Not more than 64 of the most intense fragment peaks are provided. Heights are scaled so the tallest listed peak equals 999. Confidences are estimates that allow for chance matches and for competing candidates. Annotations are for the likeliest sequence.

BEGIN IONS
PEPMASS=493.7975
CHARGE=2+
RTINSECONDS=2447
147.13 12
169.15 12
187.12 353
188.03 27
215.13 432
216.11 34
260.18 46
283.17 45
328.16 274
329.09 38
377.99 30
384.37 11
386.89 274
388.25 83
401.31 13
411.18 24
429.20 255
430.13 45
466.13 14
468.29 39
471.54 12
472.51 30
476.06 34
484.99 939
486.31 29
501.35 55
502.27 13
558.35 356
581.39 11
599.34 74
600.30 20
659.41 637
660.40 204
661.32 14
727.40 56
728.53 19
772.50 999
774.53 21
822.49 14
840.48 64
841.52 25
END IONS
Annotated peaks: 388.25 = y3, 501.35 = y4, 558.35 = y5, 659.41 = y6, 772.50 = y7, 599.34 = b6, 727.40 = b7, 840.48 = b8, 822.49 = b8-H2O
Candidate sequences: {"DVLTGLQLK": "99%"}
Molecular formula: C44H79N11O14; Precursor error: -0.4 ppm; Intensity explained: 41%; Cleavages seen: 7 of 8; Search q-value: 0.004; Measured neutral mass: 985.580 Da; Cleavage: one end was not made by the enzyme

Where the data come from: Recorded for this sample: run type: standard; material: synthetic tryptic peptide pool. The measurements used Orbitrap Fusion ETD as the mass spectrometer and CID for fragmentation. The sample consists of synthetic peptides.